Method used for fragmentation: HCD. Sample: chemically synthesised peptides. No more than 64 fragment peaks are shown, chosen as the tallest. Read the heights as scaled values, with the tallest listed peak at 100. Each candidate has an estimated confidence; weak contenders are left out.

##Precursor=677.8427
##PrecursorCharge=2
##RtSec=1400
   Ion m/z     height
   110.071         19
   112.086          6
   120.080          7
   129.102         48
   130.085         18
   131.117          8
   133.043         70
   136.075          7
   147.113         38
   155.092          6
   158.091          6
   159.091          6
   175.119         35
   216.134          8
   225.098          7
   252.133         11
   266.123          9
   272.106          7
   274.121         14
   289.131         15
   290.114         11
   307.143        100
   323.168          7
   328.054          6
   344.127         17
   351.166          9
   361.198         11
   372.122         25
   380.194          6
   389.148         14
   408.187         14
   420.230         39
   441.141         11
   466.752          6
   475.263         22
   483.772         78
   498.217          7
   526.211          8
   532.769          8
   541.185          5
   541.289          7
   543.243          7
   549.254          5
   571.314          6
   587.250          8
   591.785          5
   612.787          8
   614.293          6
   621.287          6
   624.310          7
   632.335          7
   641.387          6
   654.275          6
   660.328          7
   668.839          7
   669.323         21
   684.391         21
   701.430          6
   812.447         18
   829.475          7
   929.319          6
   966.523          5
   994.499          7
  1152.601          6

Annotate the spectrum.
175.119 (y1 +R); 361.198 (y2 +W); 701.430 (y5 +LAR); 829.475 (y6 +Q); 966.523 (y7 +H); 483.772 (y7^2); 541.289 (y8^2 +D); 274.121 (b2 +LC[Carbamidomethyl]); 389.148 (b3 +D); 526.211 (b4 +H); 654.275 (b5 +Q); 994.499 (b8 +LAR); 158.091 (y1-NH3); 571.314 (y4-NH3); 684.391 (y5-NH3); 812.447 (y6-NH3); 475.263 (y7-NH3^2); 532.769 (y8-NH3^2); 612.787 (y9-NH3^2); 498.217 (a4); 668.839 (p-H2O^2); 669.323 (p-NH3^2); 541.185 (internal C[Carbamidomethyl]DHQ); 110.071 (imm. H); 112.086 (imm. R-NH3); 133.043 (imm. C(cam)); 159.091 (imm. W)

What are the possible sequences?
{"LC[Carbamidomethyl]DHQLARWR": "99%"}

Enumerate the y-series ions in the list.
y1, y2, y5, y6, y7 and y8.